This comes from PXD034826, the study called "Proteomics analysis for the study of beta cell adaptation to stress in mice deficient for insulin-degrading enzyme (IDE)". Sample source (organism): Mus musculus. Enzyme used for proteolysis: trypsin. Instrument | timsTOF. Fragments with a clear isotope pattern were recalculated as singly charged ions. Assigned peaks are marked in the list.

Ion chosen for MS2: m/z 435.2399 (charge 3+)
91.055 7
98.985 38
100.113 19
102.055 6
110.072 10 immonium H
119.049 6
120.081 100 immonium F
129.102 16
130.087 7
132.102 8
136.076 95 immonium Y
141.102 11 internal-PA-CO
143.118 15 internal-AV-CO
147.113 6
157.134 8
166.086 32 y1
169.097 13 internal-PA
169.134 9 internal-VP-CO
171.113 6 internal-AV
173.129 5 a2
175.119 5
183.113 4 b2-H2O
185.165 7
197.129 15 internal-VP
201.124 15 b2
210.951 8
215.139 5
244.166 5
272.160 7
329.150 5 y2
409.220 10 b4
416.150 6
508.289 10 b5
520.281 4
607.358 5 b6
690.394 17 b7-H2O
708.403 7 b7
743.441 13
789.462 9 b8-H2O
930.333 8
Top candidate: VTHAVVTVPAYF
Assignment confidence: almost certain
Elemental formula: C63H94N14O16 | Calculated mass: 1302.6972 Da | Mass error: +0.5 ppm | Intensity explained: 68% | Backbone bonds with an ion: 7 of 11 | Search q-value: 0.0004 | Protein match: Endoplasmic reticulum chaperone BiP (Hspa5, P20029) | Residues: 166-177 | Taxon: Mus musculus | Termini: one end was not made by the enzyme | Residues the ladder does not order: V1-T2, H3-A4, V8-A10